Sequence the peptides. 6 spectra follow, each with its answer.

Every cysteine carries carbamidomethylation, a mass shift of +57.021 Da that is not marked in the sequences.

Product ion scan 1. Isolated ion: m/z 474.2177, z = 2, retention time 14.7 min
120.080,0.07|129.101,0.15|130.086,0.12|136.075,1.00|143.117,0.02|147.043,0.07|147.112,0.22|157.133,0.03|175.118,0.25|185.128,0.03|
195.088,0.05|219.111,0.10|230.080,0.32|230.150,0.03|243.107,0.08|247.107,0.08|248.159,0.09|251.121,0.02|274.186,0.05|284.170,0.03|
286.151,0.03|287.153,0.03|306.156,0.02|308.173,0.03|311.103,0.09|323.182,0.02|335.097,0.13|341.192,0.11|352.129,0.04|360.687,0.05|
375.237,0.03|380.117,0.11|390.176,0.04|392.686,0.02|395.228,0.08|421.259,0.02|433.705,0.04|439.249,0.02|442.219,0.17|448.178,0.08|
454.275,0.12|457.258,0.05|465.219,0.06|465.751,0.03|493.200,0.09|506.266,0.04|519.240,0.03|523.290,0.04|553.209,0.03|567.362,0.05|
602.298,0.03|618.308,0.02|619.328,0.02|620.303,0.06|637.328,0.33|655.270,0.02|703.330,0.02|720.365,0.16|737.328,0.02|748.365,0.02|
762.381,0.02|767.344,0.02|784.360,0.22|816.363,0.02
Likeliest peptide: YM[Oxidation]NQFTK
Match probability: 99%
Ions assigned:
120.080,0.07 imm(F)|129.101,0.15 y1-H2O|130.086,0.12 y1-NH3|136.075,1.00 imm(Y)|143.117,0.02 unassigned|147.043,0.07 unassigned|147.112,0.22 y1|157.133,0.03 unassigned|175.118,0.25 unassigned|185.128,0.03 unassigned|
195.088,0.05 unassigned|219.111,0.10 unassigned|230.080,0.32 unassigned|230.150,0.03 y2-H2O|243.107,0.08 int. NQ|247.107,0.08 b2-CH4SO|248.159,0.09 y2|251.121,0.02 unassigned|274.186,0.05 unassigned|284.170,0.03 unassigned|
286.151,0.03 unassigned|287.153,0.03 unassigned|306.156,0.02 unassigned|308.173,0.03 unassigned|311.103,0.09 b2|323.182,0.02 unassigned|335.097,0.13 unassigned|341.192,0.11 unassigned|352.129,0.04 unassigned|360.687,0.05 y6-CH4SO^2|
375.237,0.03 unassigned|380.117,0.11 unassigned|390.176,0.04 int. NQF|392.686,0.02 y6^2|395.228,0.08 y3|421.259,0.02 unassigned|433.705,0.04 unassigned|439.249,0.02 unassigned|442.219,0.17 p-CH4SO^2|448.178,0.08 unassigned|
454.275,0.12 unassigned|457.258,0.05 unassigned|465.219,0.06 p-H2O^2|465.751,0.03 unassigned|493.200,0.09 unassigned|506.266,0.04 y4-NH3|519.240,0.03 unassigned|523.290,0.04 y4|553.209,0.03 b4|567.362,0.05 unassigned|
602.298,0.03 unassigned|618.308,0.02 unassigned|619.328,0.02 y5-H2O|620.303,0.06 y5-NH3|637.328,0.33 y5|655.270,0.02 unassigned|703.330,0.02 unassigned|720.365,0.16 y6-CH4SO|737.328,0.02 b6-CH4SO|748.365,0.02 unassigned|
762.381,0.02 unassigned|767.344,0.02 y6-NH3|784.360,0.22 y6|816.363,0.02 unassigned

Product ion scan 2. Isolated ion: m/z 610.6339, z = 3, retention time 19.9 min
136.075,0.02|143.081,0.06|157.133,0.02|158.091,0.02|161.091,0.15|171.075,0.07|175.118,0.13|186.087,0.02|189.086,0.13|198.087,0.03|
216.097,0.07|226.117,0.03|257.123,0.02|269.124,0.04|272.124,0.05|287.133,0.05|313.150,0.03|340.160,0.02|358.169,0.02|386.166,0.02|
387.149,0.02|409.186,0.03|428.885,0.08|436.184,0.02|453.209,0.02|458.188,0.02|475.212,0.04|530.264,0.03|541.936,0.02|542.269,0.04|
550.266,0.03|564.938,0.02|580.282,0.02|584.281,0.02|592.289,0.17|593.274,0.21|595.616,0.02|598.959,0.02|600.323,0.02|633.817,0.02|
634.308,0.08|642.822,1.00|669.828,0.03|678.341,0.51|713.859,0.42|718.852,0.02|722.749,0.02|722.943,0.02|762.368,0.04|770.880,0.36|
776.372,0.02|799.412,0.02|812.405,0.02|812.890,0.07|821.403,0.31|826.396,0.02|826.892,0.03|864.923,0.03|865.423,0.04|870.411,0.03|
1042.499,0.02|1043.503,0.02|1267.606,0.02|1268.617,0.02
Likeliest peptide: TSTNAAPQSSERPAWAR
Match probability: 99%
Ions assigned:
136.075,0.02 unassigned|143.081,0.06 int. AA|157.133,0.02 unassigned|158.091,0.02 y1-NH3|161.091,0.15 a2|171.075,0.07 b2-H2O|175.118,0.13 y1|186.087,0.02 int. NA|189.086,0.13 b2|198.087,0.03 int. TN-H2O|
216.097,0.07 int. TN|226.117,0.03 int. PQ|257.123,0.02 int. NAA|269.124,0.04 int. TNA-H2O|272.124,0.05 b3-H2O|287.133,0.05 int. TNA|313.150,0.03 int. PQS|340.160,0.02 unassigned|358.169,0.02 int. TNAA|386.166,0.02 b4-H2O|
387.149,0.02 b4-NH3|409.186,0.03 unassigned|428.885,0.08 unassigned|436.184,0.02 unassigned|453.209,0.02 unassigned|458.188,0.02 b5-NH3|475.212,0.04 b5|530.264,0.03 y9^2|541.936,0.02 unassigned|542.269,0.04 unassigned|
550.266,0.03 unassigned|564.938,0.02 unassigned|580.282,0.02 unassigned|584.281,0.02 unassigned|592.289,0.17 unassigned|593.274,0.21 unassigned|595.616,0.02 unassigned|598.959,0.02 unassigned|600.323,0.02 y5|633.817,0.02 y11-H2O^2|
634.308,0.08 y11-NH3^2|642.822,1.00 y11^2|669.828,0.03 y12-NH3^2|678.341,0.51 y12^2|713.859,0.42 y13^2|718.852,0.02 unassigned|722.749,0.02 unassigned|722.943,0.02 unassigned|762.368,0.04 y14-NH3^2|770.880,0.36 y14^2|
776.372,0.02 unassigned|799.412,0.02 unassigned|812.405,0.02 y15-H2O^2|812.890,0.07 y15-NH3^2|821.403,0.31 y15^2|826.396,0.02 unassigned|826.892,0.03 unassigned|864.923,0.03 y16^2|865.423,0.04 y16^2 M+1|870.411,0.03 unassigned|
1042.499,0.02 y9-NH3|1043.503,0.02 y9-NH3 M+1|1267.606,0.02 y11-NH3|1268.617,0.02 y11-NH3 M+1

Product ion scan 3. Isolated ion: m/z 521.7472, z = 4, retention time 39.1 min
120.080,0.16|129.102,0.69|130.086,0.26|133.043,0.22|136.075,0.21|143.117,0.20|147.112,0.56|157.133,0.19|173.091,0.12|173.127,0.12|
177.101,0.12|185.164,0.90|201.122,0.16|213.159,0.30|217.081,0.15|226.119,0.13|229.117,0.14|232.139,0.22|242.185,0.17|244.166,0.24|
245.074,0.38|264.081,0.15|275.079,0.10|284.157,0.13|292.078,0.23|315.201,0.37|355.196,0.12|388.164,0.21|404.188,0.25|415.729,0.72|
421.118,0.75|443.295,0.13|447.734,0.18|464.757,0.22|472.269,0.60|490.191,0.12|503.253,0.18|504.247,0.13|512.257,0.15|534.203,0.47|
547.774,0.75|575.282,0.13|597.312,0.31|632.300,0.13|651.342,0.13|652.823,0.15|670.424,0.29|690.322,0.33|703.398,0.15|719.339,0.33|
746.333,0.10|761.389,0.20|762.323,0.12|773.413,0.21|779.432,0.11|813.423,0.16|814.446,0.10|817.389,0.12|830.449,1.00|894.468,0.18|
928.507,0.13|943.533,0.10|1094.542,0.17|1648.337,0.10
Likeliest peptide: CMELIDEVAEDKDNFKK
Match probability: 99%
Ions assigned:
120.080,0.16 imm(F)|129.102,0.69 y1-H2O|130.086,0.26 y1-NH3|133.043,0.22 a1|136.075,0.21 unassigned|143.117,0.20 unassigned|147.112,0.56 y1|157.133,0.19 unassigned|173.091,0.12 unassigned|173.127,0.12 unassigned|
177.101,0.12 unassigned|185.164,0.90 unassigned|201.122,0.16 unassigned|213.159,0.30 unassigned|217.081,0.15 unassigned|226.119,0.13 unassigned|229.117,0.14 unassigned|232.139,0.22 unassigned|242.185,0.17 unassigned|244.166,0.24 unassigned|
245.074,0.38 unassigned|264.081,0.15 a2|275.079,0.10 unassigned|284.157,0.13 unassigned|292.078,0.23 b2|315.201,0.37 unassigned|355.196,0.12 unassigned|388.164,0.21 unassigned|404.188,0.25 unassigned|415.729,0.72 unassigned|
421.118,0.75 b3|443.295,0.13 unassigned|447.734,0.18 y7^2|464.757,0.22 unassigned|472.269,0.60 unassigned|490.191,0.12 unassigned|503.253,0.18 y8-H2O^2|504.247,0.13 unassigned|512.257,0.15 y8^2|534.203,0.47 b4|
547.774,0.75 y9^2|575.282,0.13 unassigned|597.312,0.31 y10^2|632.300,0.13 unassigned|651.342,0.13 y5|652.823,0.15 y11-H2O^2|670.424,0.29 unassigned|690.322,0.33 unassigned|703.398,0.15 unassigned|719.339,0.33 y12^2|
746.333,0.10 unassigned|761.389,0.20 unassigned|762.323,0.12 b6|773.413,0.21 unassigned|779.432,0.11 y6|813.423,0.16 unassigned|814.446,0.10 unassigned|817.389,0.12 unassigned|830.449,1.00 unassigned|894.468,0.18 y7|
928.507,0.13 unassigned|943.533,0.10 unassigned|1094.542,0.17 y9|1648.337,0.10 unassigned

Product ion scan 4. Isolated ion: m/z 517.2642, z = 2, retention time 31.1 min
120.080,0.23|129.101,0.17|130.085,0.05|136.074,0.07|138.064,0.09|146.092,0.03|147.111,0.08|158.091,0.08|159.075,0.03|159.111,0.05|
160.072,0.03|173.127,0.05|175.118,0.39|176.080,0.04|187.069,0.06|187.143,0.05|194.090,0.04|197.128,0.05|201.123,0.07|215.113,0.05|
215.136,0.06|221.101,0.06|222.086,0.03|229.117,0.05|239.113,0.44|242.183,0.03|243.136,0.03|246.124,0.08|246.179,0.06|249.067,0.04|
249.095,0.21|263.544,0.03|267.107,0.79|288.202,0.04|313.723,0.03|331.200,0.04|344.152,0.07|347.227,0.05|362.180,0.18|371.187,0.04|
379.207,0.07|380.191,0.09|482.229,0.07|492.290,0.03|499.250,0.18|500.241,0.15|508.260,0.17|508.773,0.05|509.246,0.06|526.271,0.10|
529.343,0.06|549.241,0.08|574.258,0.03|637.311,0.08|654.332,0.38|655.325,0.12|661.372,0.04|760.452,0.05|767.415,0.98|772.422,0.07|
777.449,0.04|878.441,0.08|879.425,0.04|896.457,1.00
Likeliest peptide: HEIQFFGR
Match probability: 99%
Ions assigned:
120.080,0.23 imm(F)|129.101,0.17 unassigned|130.085,0.05 unassigned|136.074,0.07 unassigned|138.064,0.09 unassigned|146.092,0.03 unassigned|147.111,0.08 unassigned|158.091,0.08 y1-NH3|159.075,0.03 unassigned|159.111,0.05 unassigned|
160.072,0.03 unassigned|173.127,0.05 unassigned|175.118,0.39 y1|176.080,0.04 unassigned|187.069,0.06 unassigned|187.143,0.05 unassigned|194.090,0.04 unassigned|197.128,0.05 unassigned|201.123,0.07 unassigned|215.113,0.05 y2-NH3|
215.136,0.06 unassigned|221.101,0.06 unassigned|222.086,0.03 unassigned|229.117,0.05 unassigned|239.113,0.44 a2|242.183,0.03 unassigned|243.136,0.03 unassigned|246.124,0.08 unassigned|246.179,0.06 unassigned|249.067,0.04 unassigned|
249.095,0.21 b2-H2O|263.544,0.03 unassigned|267.107,0.79 b2|288.202,0.04 unassigned|313.723,0.03 unassigned|331.200,0.04 unassigned|344.152,0.07 unassigned|347.227,0.05 unassigned|362.180,0.18 b3-H2O|371.187,0.04 unassigned|
379.207,0.07 y3|380.191,0.09 b3|482.229,0.07 unassigned|492.290,0.03 unassigned|499.250,0.18 unassigned|500.241,0.15 unassigned|508.260,0.17 p-H2O^2|508.773,0.05 unassigned|509.246,0.06 y4-NH3|526.271,0.10 y4|
529.343,0.06 unassigned|549.241,0.08 unassigned|574.258,0.03 unassigned|637.311,0.08 b5-H2O|654.332,0.38 y5|655.325,0.12 unassigned|661.372,0.04 unassigned|760.452,0.05 unassigned|767.415,0.98 y6|772.422,0.07 unassigned|
777.449,0.04 unassigned|878.441,0.08 y7-H2O|879.425,0.04 y7-NH3|896.457,1.00 y7

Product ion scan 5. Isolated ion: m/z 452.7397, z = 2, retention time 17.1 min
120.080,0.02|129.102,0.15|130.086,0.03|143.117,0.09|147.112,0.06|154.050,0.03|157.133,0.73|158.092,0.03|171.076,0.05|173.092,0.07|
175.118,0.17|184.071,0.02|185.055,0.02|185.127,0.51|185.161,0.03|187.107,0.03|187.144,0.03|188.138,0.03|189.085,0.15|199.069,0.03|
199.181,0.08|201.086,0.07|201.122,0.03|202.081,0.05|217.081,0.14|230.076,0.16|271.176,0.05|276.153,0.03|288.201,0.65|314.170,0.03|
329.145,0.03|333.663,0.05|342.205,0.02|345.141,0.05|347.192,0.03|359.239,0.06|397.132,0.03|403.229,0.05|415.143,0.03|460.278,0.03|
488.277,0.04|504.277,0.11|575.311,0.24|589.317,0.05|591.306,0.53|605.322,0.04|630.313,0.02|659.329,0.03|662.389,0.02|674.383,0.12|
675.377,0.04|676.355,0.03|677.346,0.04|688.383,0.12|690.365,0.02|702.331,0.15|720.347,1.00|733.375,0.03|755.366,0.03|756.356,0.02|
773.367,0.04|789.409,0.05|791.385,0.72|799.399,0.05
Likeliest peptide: LAESTDLR
Match probability: 99%
Ions assigned:
120.080,0.02 unassigned|129.102,0.15 unassigned|130.086,0.03 unassigned|143.117,0.09 unassigned|147.112,0.06 unassigned|154.050,0.03 unassigned|157.133,0.73 a2|158.092,0.03 y1-NH3|171.076,0.05 int. ST-H2O|173.092,0.07 int. AE-CO|
175.118,0.17 y1|184.071,0.02 unassigned|185.055,0.02 unassigned|185.127,0.51 b2|185.161,0.03 unassigned|187.107,0.03 unassigned|187.144,0.03 unassigned|188.138,0.03 unassigned|189.085,0.15 int. ST|199.069,0.03 int. ES-H2O|
199.181,0.08 unassigned|201.086,0.07 int. AE|201.122,0.03 unassigned|202.081,0.05 unassigned|217.081,0.14 int. ES|230.076,0.16 unassigned|271.176,0.05 y2-NH3|276.153,0.03 unassigned|288.201,0.65 y2|314.170,0.03 b3|
329.145,0.03 unassigned|333.663,0.05 unassigned|342.205,0.02 unassigned|345.141,0.05 unassigned|347.192,0.03 unassigned|359.239,0.06 unassigned|397.132,0.03 unassigned|403.229,0.05 y3|415.143,0.03 unassigned|460.278,0.03 unassigned|
488.277,0.04 unassigned|504.277,0.11 y4|575.311,0.24 unassigned|589.317,0.05 unassigned|591.306,0.53 y5|605.322,0.04 unassigned|630.313,0.02 unassigned|659.329,0.03 unassigned|662.389,0.02 unassigned|674.383,0.12 unassigned|
675.377,0.04 unassigned|676.355,0.03 unassigned|677.346,0.04 unassigned|688.383,0.12 unassigned|690.365,0.02 unassigned|702.331,0.15 y6-H2O|720.347,1.00 y6|733.375,0.03 unassigned|755.366,0.03 unassigned|756.356,0.02 unassigned|
773.367,0.04 unassigned|789.409,0.05 unassigned|791.385,0.72 y7|799.399,0.05 unassigned

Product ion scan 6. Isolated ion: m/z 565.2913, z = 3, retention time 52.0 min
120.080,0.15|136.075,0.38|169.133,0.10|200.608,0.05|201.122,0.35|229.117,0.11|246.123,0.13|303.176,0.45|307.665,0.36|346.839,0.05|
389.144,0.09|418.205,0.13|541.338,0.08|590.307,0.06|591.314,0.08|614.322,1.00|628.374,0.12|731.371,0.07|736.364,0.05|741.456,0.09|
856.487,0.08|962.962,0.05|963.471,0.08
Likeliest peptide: DILQNFSYVPVDQR
Match probability: 90%
Ions assigned:
120.080,0.15 imm(F)|136.075,0.38 imm(Y)|169.133,0.10 unassigned|200.608,0.05 unassigned|201.122,0.35 a2|229.117,0.11 b2|246.123,0.13 unassigned|303.176,0.45 y2|307.665,0.36 y5^2|346.839,0.05 unassigned|
389.144,0.09 unassigned|418.205,0.13 y3|541.338,0.08 unassigned|590.307,0.06 unassigned|591.314,0.08 unassigned|614.322,1.00 y5|628.374,0.12 unassigned|731.371,0.07 b6|736.364,0.05 unassigned|741.456,0.09 unassigned|
856.487,0.08 unassigned|962.962,0.05 unassigned|963.471,0.08 y8

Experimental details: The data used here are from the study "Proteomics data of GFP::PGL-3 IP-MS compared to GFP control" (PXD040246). Taxonomy: Caenorhabditis elegans. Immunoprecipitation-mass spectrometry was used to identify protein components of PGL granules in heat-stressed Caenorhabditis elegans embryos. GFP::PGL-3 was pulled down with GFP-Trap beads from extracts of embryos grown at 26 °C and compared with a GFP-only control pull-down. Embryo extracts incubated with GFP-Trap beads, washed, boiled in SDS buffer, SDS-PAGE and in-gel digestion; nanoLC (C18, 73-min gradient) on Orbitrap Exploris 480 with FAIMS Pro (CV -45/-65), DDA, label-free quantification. Experimental condition: material: embryos; treatment: heat stress (26 °C); extract: GFP-Trap immunoprecipitation. The sample was digested using trypsin. Tandem mass spectra were obtained on Orbitrap Exploris 480 by means of HCD fragmentation.